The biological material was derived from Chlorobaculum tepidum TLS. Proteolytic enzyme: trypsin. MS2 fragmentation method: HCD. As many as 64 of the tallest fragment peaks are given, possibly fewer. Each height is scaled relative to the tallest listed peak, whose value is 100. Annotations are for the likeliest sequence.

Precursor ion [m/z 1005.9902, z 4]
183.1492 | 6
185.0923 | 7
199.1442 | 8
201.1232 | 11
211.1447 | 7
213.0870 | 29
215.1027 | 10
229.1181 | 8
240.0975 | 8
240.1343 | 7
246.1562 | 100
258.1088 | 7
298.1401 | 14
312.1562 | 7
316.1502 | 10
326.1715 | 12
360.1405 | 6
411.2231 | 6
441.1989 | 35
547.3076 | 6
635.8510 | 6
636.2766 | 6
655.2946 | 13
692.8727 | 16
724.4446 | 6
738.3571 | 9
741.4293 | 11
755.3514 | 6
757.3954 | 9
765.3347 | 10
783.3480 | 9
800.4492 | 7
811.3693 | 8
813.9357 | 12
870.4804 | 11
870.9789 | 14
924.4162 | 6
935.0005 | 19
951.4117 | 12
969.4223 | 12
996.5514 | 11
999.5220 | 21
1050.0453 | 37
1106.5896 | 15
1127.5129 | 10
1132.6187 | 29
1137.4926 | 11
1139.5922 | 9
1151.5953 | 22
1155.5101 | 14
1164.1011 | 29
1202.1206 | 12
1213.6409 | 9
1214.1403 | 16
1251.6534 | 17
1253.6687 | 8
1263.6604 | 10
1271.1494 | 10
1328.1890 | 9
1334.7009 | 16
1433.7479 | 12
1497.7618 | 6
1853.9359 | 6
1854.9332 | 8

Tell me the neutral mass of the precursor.
4019.932 Da, obtained as 4 × (m/z − 1.00728).

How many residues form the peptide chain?
34 residues in total.

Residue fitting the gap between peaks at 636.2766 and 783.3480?
That is a gap of 147.0714, so it matches phenylalanine (F) (residue mass 147.0684).

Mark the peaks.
{"y2": 246.1562, "y7": 741.4293, "y11(2+)": 635.8510, "y12(2+)": 692.8727, "y13(2+)": 757.3954, "y14(2+)": 813.9357, "y15(2+)": 870.4804, "y16(2+)": 935.0005, "y17(2+)": 999.5220, "y18(2+)": 1050.0453, "y19(2+)": 1106.5896, "y20(2+)": 1164.1011, "y21(2+)": 1213.6409, "y22(2+)": 1271.1494, "b2": 258.1088, "b6": 636.2766, "b7": 783.3480, "b8": 969.4223, "b9": 1155.5101, "y11-17": 1253.6687, "b2-18": 240.0975, "b7-18": 765.3347, "b8-18": 951.4117, "b9-18": 1137.4926, "a7": 755.3514, "a9": 1127.5129, "int. PL-28": 183.1492, "int. SP": 185.0923, "int. DL-28": 201.1232, "int. PL": 211.1447, "int. PD": 213.0870, "int. DL": 229.1181, "int. PDL": 326.1715, "int. TEE": 360.1405, "int. PDLD": 441.1989, "int. PDLDVD": 655.2946, "int. PGHFWW": 811.3693, "y15(2+) M+1": 870.9789, "y21(2+) M+1": 1214.1403}

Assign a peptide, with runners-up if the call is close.
#1 EQSPGHFWWPDLDVDLTEEIIENPERFPLVADAR (confident, 99%)
Likely also present: VDTVYEQMVFAEATVAMPLIAGYAYHK, charge 3, m/z 1006.50; its peaks: b2 215.1027, b3 316.1502, y6 738.3571, y10 1132.6187, y11 1263.6604, y12 1334.7009